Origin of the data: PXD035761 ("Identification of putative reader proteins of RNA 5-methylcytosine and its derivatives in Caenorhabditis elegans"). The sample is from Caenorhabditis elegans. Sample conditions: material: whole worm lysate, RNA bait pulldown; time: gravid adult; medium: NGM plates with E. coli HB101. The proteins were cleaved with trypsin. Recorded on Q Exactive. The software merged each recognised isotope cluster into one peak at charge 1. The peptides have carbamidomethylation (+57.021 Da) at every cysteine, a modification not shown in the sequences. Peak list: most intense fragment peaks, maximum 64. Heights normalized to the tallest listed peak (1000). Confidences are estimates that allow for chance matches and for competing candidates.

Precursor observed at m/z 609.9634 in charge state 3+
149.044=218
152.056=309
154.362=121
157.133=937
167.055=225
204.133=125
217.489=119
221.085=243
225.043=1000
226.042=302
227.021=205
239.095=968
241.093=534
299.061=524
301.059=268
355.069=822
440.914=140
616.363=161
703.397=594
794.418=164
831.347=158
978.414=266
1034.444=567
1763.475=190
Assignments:
204.133 y2 +GK
616.363 y6
703.397 y7 +S
831.347 b7
978.414 b8 +F
Possible identities:
1. KSQENEDFFSALIDGK - probable
Modifications: none | Backbone bonds with an ion: 5 of 15 | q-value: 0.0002 | Source protein: RNA helicase (ddx-27, Q95XM9) | Species: Caenorhabditis elegans | Precursor neutral mass: 1826.868 Da | Order not fixed by the main ion series: K1-D7, A11-D14, G15-K16